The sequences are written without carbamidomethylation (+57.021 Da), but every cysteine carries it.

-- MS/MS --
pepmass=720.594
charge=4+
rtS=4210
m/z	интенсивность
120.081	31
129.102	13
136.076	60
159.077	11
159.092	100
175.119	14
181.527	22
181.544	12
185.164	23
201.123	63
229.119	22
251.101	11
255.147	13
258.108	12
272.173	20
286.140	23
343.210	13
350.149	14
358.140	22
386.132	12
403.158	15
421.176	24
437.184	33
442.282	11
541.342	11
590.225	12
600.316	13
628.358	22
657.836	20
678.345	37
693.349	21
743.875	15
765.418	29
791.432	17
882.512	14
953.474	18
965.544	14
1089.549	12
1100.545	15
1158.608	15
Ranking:
1. TGLDSPTGFDSSDITAN[Deamidated]SFTVHWVAPR (prob. 90%)
PTMs: deamidation on N17
Calculated mass: 2878.3410 Da
Matched intensity: 45%
Backbone bonds with an ion: 12 of 26
Protein: Fibronectin (Fn1, P11276)
Measured neutral mass: 2878.347 Da
Order not fixed by the main ion series: T1-G2, L3-I14, S18-F19, T20-V21
Annotated peaks:
- 175.119: y1 +R
- 272.173: y2 +P
- 343.210: y3 +A
- 442.282: y4 +V
- 628.358: y5 +W
- 765.418: y6 +H
- 965.544: y8 +TV
- 600.316: y10++ +SF
- 657.836: y11++ +N[Deamidated]
- 693.349: y12++ +A
- 743.875: y13++ +T
- 159.077: b2 +TG
- 255.147: y2-NH3
- 286.140: internal-GLD
- 421.176: internal-TGFD
- 120.081: Imm-F
- 159.092: Imm-W

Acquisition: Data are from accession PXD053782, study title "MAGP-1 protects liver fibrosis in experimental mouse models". Biological source: Mus musculus. Recorded for this sample: material: liver extracellular matrix scaffold; genotype: wild type (Mfap2+/+ littermate); treatment: carbon tetrachloride (CCl4) injection; time: 8 weeks of CCl4; extract: decellularized insoluble matrix, in-solution digest. Proteins were cut into peptides with trypsin. The instrument in this experiment was LTQ Orbitrap Elite; ions were fragmented by HCD.